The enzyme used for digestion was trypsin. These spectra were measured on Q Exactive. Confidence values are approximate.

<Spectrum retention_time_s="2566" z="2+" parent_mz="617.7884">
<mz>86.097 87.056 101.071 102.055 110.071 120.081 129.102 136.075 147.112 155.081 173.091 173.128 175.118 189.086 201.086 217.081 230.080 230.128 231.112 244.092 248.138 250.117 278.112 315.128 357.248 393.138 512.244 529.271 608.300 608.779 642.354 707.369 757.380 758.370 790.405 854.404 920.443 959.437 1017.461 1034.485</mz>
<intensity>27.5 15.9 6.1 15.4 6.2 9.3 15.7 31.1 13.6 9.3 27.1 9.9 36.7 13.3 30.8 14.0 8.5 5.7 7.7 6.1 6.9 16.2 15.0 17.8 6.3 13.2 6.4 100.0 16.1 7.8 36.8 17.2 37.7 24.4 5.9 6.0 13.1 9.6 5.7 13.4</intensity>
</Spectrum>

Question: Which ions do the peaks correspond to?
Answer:
ion	m/z
y1 +R	175.118
y5	529.271
y6 +I	642.354
y7 +D	757.380
y8 +Y	920.443
y9 +N	1034.485
b2 +AE	201.086
b3 +N	315.128
y5-NH3	512.244
y9-NH3	1017.461
a2	173.091
precursor-H2O^2	608.779
EN internal	244.092
NY-CO internal	250.117
NY internal	278.112
NYD internal	393.138
immonium L/I	86.097
immonium N	87.056
immonium E	102.055
immonium Y	136.075

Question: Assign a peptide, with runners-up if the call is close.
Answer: AENYDIPAADR
Estimated confidence: 99%
Could also be: -

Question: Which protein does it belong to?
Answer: E1 ubiquitin-activating enzyme (uba7, A0A671XK77), residues 831 to 841.

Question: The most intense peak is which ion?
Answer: The peak at m/z 529.271 comes from y5, that is, the last 5 residues (PAADR), charge 1+.